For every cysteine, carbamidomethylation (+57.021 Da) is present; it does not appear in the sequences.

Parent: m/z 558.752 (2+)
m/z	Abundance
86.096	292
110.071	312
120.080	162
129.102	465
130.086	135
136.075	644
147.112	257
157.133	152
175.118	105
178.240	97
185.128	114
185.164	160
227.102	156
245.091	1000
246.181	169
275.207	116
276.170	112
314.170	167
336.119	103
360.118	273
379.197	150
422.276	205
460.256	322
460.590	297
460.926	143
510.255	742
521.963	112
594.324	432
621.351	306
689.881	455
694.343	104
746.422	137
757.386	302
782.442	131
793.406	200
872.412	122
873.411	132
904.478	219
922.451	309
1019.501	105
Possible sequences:
1. FD[Dehydrated]DYGDFKK (90%)
Chemical formula: C53H69N11O16
Calculated mass: 1115.4924 Da
Bonds covered: 6 of 8
Measured neutral mass: 1115.489 Da
Order not fixed by the main ion series: F1-D2, G5-D6
Matched peaks: 120.080 immonium F, 129.102 y1-H2O, 130.086 y1-NH3, 136.075 immonium Y, 147.112 y1, 245.091 b2, 275.207 y2, 336.119 int. DYG, 360.118 b3, 379.197 y6(2+), 422.276 y3, 594.324 y5, 757.386 y6, 872.412 y7, 873.411 y7+i

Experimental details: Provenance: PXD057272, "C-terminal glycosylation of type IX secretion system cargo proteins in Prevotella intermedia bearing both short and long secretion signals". The sample is from Prevotella intermedia ATCC 25611 = DSM 20706. Recorded for this sample: strain: ATCC 25611; medium: brain-heart infusion and tryptic soy broth with hemin, vitamin K and cysteine; time: 24 h growth. Digestion enzyme: trypsin. Data were collected with HCD fragmentation on Orbitrap Fusion Lumos.